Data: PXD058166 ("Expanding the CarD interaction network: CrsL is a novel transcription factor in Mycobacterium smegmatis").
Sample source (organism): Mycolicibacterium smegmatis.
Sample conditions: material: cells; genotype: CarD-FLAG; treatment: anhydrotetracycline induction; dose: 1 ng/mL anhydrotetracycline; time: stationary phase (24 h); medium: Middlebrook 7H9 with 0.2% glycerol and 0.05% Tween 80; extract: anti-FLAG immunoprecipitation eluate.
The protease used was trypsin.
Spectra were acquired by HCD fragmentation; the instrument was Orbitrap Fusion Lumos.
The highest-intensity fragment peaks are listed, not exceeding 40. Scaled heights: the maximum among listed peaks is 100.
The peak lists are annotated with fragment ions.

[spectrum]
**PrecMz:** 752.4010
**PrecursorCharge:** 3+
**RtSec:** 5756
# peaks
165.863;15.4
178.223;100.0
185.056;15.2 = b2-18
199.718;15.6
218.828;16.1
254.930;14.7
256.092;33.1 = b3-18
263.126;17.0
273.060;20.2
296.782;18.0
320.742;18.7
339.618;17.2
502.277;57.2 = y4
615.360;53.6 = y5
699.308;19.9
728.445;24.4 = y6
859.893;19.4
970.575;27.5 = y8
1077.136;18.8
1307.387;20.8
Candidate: DSALTPEETELVELLIPVMR (prob. 60%)
Measured neutral mass: 2254.181 Da